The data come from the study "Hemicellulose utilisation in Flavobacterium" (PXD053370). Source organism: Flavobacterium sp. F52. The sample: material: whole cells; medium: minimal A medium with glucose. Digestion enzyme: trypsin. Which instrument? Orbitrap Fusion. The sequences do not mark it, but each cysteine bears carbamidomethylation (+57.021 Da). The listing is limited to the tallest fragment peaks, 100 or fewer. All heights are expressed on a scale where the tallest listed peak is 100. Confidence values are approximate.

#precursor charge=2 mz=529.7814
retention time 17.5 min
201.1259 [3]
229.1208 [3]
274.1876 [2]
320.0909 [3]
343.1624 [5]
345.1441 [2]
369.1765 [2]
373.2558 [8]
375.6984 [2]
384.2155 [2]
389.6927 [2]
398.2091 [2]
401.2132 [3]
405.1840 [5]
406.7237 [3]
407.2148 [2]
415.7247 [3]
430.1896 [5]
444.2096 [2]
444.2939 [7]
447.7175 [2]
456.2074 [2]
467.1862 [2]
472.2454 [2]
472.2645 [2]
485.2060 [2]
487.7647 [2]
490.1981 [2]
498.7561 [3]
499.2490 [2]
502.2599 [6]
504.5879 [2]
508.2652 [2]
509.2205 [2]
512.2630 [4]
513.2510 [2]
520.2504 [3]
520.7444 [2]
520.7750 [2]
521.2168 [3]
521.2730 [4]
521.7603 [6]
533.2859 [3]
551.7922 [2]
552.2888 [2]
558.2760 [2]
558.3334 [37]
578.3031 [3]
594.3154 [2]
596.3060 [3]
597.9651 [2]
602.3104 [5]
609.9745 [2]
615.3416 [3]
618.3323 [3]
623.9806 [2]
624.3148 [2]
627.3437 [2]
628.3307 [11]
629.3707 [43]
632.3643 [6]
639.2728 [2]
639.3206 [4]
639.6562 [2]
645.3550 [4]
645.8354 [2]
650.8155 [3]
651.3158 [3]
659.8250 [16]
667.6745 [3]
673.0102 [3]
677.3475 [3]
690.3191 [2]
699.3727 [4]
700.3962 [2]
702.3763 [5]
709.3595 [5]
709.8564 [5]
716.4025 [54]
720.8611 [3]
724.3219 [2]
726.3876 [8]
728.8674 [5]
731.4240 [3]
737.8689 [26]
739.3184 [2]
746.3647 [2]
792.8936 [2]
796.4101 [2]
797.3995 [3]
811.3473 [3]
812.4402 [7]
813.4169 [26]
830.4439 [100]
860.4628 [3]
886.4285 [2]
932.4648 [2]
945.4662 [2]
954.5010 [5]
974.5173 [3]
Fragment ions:
274.1876: y2
373.2558: y3
444.2939: y4
558.3334: y5
629.3707: y6
716.4025: y7
830.4439: y8
415.7247: y8^2+
472.2645: y9^2+
229.1208: b2
343.1624: b3
430.1896: b4
699.3727: y7-17
812.4402: y8-18
813.4169: y8-17
406.7237: y8-18^2+
407.2148: y8-17^2+
201.1259: a2
520.7750: precursor-18^2+
521.2730: precursor-17^2+
Best match: DINSANAVVR
Conf.: near certain, 99%
Other contenders: n/a
PTMs: none; Error: -3.2 ppm; Explained intensity: 54%; Cleavages seen: 8 of 9; Precursor neutral mass: 1057.548 Da; Order not shown by the fragments: V9-R10